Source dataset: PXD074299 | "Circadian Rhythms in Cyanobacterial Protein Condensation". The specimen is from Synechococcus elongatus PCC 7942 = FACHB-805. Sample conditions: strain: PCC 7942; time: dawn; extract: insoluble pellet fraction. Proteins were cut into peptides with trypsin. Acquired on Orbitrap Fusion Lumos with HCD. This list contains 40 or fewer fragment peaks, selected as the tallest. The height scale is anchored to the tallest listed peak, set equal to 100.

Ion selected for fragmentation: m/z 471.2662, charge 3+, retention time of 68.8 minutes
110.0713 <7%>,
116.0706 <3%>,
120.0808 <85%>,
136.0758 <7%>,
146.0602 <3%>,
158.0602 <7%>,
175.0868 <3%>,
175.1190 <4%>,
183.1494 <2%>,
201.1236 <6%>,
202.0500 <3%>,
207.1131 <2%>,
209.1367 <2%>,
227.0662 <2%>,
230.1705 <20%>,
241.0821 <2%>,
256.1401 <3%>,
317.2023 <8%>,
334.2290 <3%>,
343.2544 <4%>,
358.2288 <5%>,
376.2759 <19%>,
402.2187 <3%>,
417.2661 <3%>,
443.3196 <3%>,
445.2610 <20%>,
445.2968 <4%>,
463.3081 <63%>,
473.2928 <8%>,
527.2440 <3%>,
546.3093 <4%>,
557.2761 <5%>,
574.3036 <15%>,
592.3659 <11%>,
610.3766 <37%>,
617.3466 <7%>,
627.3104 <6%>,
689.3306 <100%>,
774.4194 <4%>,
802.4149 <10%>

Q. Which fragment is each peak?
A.
y1 +K[TMT6plex]	376.2759
y2 +S	463.3081
y3 +F	610.3766
b1 +[TMT6plex]-S	317.2023
b2 +Q	445.2610
b3 +E	574.3036
b4 +D	689.3306
b5 +I	802.4149
y2-H2O	445.2968
y3-H2O	592.3659
b3-NH3	557.2761
a2	417.2661
a3	546.3093
a5	774.4194
Imm-F	120.0808
whole tag	230.1705

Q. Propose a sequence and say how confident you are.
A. [TMT6plex]-SQEDIFSK[TMT6plex]
Confidence: 0.99

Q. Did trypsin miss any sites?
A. No site was missed.

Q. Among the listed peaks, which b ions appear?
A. b1, b2, b3, b4 and b5.

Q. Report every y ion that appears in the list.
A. y1, y2 and y3.